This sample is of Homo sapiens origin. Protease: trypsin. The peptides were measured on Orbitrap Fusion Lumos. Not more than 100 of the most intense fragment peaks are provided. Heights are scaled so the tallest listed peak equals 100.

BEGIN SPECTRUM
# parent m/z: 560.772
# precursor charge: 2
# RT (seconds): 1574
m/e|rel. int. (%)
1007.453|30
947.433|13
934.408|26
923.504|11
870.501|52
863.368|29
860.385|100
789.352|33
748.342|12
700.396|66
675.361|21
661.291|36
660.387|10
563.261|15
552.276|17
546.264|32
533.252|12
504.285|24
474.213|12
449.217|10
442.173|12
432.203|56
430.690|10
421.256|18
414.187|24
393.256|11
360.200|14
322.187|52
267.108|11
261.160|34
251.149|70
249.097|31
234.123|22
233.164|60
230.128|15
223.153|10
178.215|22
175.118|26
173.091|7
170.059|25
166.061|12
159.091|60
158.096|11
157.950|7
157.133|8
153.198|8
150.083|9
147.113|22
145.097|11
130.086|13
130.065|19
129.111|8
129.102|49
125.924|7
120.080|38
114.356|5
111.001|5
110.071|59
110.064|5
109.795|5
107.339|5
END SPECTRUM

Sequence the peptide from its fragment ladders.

The 2+ precursor at m/z 560.772 corresponds to a neutral mass of 1119.529 Da.

Take water plus a proton (19.018) as the start and read the y series from the C-terminus:
y1 175.118: +156.100 = R
y3 360.200: +185.082 = a mass that would fit A + N, or G + Q
y ion 546.264: +186.064 = a mass that would fit W, or A + D, or E + G
y ion 661.291: +115.027 = D
y ion 789.352: +128.061 = Q
y ion 860.385: +71.033 = A
y ion 1007.453: +147.068 = F
Going from the last y ion to the whole peptide (MH+): 113.08 = L/I

Reading, N- to C-terminus: LFAQD<gap 186.064><gap 185.082>R (unresolved stretches are given as masses). I and L are not distinguished.

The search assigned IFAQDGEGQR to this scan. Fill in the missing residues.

GE weighs 186.064, for the gap of 186.064.
GQ weighs 185.080, for the gap of 185.082.
Whole peptide: calculated 1119.531 Da, measured 1119.529.

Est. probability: 0.99
Fragment ions:
175.118,y(1)
360.200,y(3)
546.264,y(5)
661.291,y(6)
789.352,y(7)
860.385,y(8)
1007.453,y(9)
261.160,b(2)
233.164,a(2)
120.080,imm. F
Probable co-eluting peptide: LHAVPAANTVK [z=2] - y(1) 147.113, b(2) 251.149, b(3) 322.187, b(4) 421.256, b(7) 660.387, y(7) 700.396, y(9) 870.501